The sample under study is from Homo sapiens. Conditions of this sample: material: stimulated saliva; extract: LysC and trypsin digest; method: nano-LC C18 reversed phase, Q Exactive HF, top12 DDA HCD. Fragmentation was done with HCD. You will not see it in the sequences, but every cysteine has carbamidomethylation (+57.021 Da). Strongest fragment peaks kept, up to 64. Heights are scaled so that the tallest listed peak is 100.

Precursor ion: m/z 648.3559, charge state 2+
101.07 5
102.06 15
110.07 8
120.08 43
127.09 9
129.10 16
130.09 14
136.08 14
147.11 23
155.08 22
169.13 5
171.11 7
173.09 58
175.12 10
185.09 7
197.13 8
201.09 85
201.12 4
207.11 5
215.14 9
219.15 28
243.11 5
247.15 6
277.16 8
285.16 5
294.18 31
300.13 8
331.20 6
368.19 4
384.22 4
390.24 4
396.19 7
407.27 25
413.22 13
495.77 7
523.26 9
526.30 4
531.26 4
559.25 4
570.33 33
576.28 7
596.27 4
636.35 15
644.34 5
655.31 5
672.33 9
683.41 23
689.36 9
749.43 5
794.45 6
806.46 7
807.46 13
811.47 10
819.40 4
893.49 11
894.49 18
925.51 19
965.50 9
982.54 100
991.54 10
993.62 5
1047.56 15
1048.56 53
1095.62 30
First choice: AEIGNQLYLFK
P(correct): 99%
Alternative assignments: -
Modifications: none; Formula: C61H94N14O17; Theoretical neutral mass: 1294.6921 Da; Precursor mass error: +3.9 ppm; Share of listed intensity explained: 63%; Bonds covered: 9 of 10
Annotated peaks:
147.11 y1
294.18 y2
407.27 y3
570.33 y4
683.41 y5
811.47 y6
925.51 y7
982.54 y8
1095.62 y9
201.09 b2
129.10 y1-H2O
130.09 y1-NH3
277.16 y2-NH3
390.24 y3-NH3
794.45 y6-NH3
965.50 y8-NH3
596.27 b6-NH3
173.09 a2
171.11 int. IG
243.11 int. NQ
285.16 int. IGN
300.13 int. GNQ
413.22 int. IGNQ
101.07 imm. Q
102.06 imm. E
120.08 imm. F
136.08 imm. Y